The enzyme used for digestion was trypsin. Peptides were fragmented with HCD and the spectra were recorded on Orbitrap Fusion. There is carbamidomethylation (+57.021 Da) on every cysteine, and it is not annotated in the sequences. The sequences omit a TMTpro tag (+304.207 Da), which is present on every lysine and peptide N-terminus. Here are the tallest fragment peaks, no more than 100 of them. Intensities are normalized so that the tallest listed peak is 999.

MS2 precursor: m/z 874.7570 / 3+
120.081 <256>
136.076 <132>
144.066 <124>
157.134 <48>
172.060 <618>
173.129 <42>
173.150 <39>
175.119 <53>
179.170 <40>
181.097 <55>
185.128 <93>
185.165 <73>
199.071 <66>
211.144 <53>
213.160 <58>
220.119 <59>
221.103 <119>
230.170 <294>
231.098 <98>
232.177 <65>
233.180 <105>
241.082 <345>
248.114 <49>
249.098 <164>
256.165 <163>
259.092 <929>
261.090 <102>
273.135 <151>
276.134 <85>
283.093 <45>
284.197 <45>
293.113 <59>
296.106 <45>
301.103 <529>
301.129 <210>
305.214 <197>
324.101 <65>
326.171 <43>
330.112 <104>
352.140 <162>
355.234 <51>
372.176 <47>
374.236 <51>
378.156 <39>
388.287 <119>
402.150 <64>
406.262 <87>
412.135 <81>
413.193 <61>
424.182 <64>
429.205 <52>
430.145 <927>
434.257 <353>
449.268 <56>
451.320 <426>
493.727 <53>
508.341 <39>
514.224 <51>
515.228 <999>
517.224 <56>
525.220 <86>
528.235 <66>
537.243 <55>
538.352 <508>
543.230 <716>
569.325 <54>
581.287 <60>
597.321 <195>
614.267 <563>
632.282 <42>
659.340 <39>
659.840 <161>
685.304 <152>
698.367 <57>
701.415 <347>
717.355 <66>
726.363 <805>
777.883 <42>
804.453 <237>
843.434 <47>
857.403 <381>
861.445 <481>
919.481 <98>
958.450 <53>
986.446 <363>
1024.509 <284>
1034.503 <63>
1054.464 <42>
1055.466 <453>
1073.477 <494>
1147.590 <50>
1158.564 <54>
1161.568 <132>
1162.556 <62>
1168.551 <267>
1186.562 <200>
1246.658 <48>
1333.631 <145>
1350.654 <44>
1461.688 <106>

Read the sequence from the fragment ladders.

Precursor m/z = 874.7570, charge = 3+, neutral mass = 2621.249 Da.

y ladder, starting at 19.018 for water plus a proton, read from the C-terminus:
y1 451.320: +432.302 = K(+304.21)
y2 538.352: +87.032 = S
y3 701.415: +163.063 = Y
y4 861.445: +160.030 = C(+57.02)
y5 1024.509: +163.064 = Y
y6 1161.568: +137.059 = H
Subtracting the last y ion from MH+: 1460.69 = a gap, left open

b series, read from the N-terminus, beginning at a proton (1.007):
b1 434.257: +433.250 = E with the terminal +304.21
b2 597.321: +163.064 = Y
b3 726.363: +129.042 = E
b4 857.403: +131.040 = M
b5 986.446: +129.043 = E
b6 1073.477: +87.031 = S
b7 1186.562: +113.085 = L/I
b8 1333.631: +147.069 = F
b9 1461.688: +128.057 = Q

EYEMESLFQHYCYSK, calculated mass 2621.243 Da, is the peptide that was matched. The masses do not tell L from I, so that choice is not read from the ladders.

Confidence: very strong
Ions assigned: 451.32: y1 | 538.35: y2 | 701.42: y3 | 861.45: y4 | 1024.51: y5 | 1161.57: y6 | 581.29: y6(2+) | 434.26: b1 | 597.32: b2 | 726.36: b3 | 857.40: b4 | 986.45: b5 | 1073.48: b6 | 1186.56: b7 | 1333.63: b8 | 1461.69: b9 | 843.43: y4-18 | 1055.47: b6-18 | 1168.55: b7-18 | 406.26: a1 | 569.33: a2 | 698.37: a3 | 958.45: a5 | 1158.56: a7 | 413.19: FQH internal | 120.08: imm. F | 136.08: imm. Y | 305.21: cleaved tag